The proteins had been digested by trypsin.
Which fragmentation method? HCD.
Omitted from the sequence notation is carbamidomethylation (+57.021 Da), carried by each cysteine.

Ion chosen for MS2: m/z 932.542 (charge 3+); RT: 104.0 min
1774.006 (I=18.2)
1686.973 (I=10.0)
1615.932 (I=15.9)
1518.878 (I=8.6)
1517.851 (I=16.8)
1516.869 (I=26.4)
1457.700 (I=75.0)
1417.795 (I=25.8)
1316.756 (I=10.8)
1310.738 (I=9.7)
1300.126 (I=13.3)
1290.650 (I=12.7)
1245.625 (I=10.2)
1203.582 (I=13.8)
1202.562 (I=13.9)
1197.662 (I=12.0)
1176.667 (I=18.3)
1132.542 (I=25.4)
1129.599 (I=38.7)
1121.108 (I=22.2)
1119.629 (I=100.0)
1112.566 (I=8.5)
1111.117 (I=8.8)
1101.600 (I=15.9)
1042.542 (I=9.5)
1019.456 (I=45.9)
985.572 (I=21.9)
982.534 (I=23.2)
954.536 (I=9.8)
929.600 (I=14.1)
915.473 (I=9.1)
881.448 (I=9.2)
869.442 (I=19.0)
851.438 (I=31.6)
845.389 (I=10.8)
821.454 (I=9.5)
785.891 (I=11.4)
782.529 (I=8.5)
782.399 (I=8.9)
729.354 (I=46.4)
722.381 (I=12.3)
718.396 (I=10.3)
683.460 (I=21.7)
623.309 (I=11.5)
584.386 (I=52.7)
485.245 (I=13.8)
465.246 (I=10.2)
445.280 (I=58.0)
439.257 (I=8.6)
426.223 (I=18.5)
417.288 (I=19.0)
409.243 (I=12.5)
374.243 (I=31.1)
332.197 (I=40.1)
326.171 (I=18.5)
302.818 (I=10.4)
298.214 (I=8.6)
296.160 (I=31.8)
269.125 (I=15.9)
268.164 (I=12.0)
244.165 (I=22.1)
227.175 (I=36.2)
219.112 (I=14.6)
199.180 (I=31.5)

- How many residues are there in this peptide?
  The peptide has 26 residues.

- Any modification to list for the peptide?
  No, none.

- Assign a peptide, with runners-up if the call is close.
  IIFALPGNPVSAVVTCNLFVVPALRK
Reliability: confident, 99%

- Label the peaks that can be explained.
  584.386 y5
683.460 y6
782.529 y7
929.600 y8
1316.756 y11
1417.795 y12
1516.869 y13
1615.932 y14
1686.973 y15
1774.006 y16
985.572 y18++
1119.629 y21++
227.175 b2
374.243 b3
445.280 b4
1111.117 y21-NH3++
199.180 a2
417.288 a4
268.164 internal LPG
269.125 internal PGN
332.197 internal IFA
465.246 internal PGNPV

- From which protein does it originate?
  Gephyrin (Gphn, Q8BUV3), residues 653 to 678.